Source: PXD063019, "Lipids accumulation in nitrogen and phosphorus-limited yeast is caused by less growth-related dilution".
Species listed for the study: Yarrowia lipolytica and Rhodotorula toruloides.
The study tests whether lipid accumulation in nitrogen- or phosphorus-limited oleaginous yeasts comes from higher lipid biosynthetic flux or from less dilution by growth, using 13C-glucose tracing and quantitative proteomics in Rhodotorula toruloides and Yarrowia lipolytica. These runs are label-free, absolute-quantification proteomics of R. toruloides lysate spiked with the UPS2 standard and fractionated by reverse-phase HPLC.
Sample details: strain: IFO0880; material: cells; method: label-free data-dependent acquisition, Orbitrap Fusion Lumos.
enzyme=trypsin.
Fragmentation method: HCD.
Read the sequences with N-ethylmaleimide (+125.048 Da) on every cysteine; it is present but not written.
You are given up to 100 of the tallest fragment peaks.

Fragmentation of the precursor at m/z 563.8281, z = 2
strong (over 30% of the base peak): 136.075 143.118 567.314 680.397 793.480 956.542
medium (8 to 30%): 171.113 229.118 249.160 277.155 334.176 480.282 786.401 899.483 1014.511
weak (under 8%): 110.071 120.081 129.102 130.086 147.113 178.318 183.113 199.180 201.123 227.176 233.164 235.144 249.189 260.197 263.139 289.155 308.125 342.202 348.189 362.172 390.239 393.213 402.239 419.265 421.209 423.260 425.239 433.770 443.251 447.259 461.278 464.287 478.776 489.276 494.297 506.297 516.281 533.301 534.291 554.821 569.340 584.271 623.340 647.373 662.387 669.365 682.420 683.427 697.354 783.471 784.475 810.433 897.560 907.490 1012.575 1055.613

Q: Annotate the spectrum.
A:
147.113,y1 +K
260.197,y2 +L
423.260,y3 +Y
480.282,y4 +G
567.314,y5 +S
680.397,y6 +L
793.480,y7 +L
956.542,y8 +Y
478.776,y8^2
1055.613,y9 +V
171.113,b2 +AV
334.176,b3 +Y
447.259,b4 +L
647.373,b6 +LS
129.102,y1-H2O
130.086,y1-NH3
662.387,y6-H2O
143.118,a2
419.265,a4
554.821,parent-H2O^2
183.113,internal LS-H2O
199.180,internal LL-CO
201.123,internal LS
227.176,internal LL
235.144,internal VY-CO
249.160,internal YL-CO
263.139,internal VY
277.155,internal YL
308.125,internal SGY
390.239,internal YLL
421.209,internal LSGY
136.075,immonium Y

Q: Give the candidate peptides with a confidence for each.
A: AVYLLSGYLK
ID confidence: 0.99
Other candidates: none
Probable co-eluting peptide: IDLYESFIK, charge 2, m/z 564.30; its peaks: b2 229.118, b3 342.202, y4 494.297, y5 623.340, y6 786.401, y7 899.483, y8 1014.511